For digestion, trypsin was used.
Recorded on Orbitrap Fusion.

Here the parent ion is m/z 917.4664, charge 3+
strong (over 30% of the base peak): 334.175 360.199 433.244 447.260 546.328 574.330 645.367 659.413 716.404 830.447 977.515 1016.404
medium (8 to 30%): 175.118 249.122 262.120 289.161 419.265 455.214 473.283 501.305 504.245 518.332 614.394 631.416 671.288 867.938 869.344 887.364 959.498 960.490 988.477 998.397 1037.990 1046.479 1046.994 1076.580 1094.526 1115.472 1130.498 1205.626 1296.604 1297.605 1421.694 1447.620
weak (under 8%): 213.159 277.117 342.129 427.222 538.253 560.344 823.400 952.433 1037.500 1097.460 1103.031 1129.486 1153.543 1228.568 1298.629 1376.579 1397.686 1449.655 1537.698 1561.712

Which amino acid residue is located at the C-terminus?
Arginine, written R.

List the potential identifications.
1) IGYLVIPDELTDSEEVFNAATIANR - 99%

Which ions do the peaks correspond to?
175.118 y1+, 213.159 int. LV, 262.120 int. FN, 289.161 y2+, 334.175 b3+, 342.129 int. PDE, 360.199 y3+, 419.265 a4+, 433.244 int. GYLV, 447.260 b4+, 455.214 int. IPDE, 473.283 y4+, 518.332 a5+, 546.328 b5+, 574.330 y5+, 631.416 a6+, 645.367 y6+, 659.413 b6+, 671.288 int. PDELTD, 716.404 y7+, 830.447 y8+, 959.498 y9-H2O+, 960.490 y9-NH3+, 977.515 y9+, 1037.990 y19-NH3++, 1076.580 y10+, 1094.526 y20-NH3++, 1103.031 y20++, 1205.626 y11+, 1421.694 y13+

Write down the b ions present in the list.
b3, b4, b5 and b6.

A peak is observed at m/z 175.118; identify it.
m/z 175.118 = y1+; the last residue (R), charge 1+.

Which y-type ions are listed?
y1, y2, y3, y4, y5, y6, y7, y8, y9, y10, y11, y13 and y20.

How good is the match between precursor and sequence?
The mass error is -1.3 ppm, as the calculated m/z is 917.4676.